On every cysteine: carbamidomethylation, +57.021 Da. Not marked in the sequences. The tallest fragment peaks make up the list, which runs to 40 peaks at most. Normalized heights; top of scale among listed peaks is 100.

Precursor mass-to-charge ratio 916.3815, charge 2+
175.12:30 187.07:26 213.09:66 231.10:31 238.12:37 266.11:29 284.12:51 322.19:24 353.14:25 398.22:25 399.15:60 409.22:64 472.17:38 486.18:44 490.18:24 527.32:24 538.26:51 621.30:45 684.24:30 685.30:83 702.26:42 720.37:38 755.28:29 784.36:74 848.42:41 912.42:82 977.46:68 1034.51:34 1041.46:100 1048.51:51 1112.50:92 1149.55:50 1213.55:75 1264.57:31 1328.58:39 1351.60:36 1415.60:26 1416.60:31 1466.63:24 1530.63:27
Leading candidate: ETADSDTAEQVM(+15.99)ESFR
P(correct): 0.90
Competing matches: none
PTMs: oxidation on M12 | Molecular formula: C73H114N20O33S | Mass error: -5.1 ppm | Source protein: Alpha-actinin-1-like (LOC116297027, A0A6P8HXB0) | Neutral mass: 1830.748 Da | Residues whose order the peaks leave open: E1-T2
Fragment annotation: y1 175.12 | internal AD 187.07 | b2-18 213.09 | b2 231.10 | b3-18 284.12 | y2 322.19 | b4-18 399.15 | y3 409.22 | b5-18 486.18 | y4 538.26 | y5-64 621.30 | y5 685.30 | b7-18 702.26 | y6-64 720.37 | y6 784.36 | y7-64 848.42 | y7 912.42 | y8-64 977.46 | y8 1041.46 | y9-64 1048.51 | y9 1112.50 | y10-64 1149.55 | y10 1213.55 | y11 1328.58 | y12-64 1351.60 | y12 1415.60 | y12 isotope 1416.60 | y13-64 1466.63 | y13 1530.63

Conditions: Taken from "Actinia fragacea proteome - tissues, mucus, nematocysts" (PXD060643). Origin (species): Actinia fragacea. Conditions of this sample: material: nematocysts; extract: SDT buffer protein extract, trypsin digest. Proteolytic enzyme: trypsin. What were the spectra measured on? Q Exactive HF.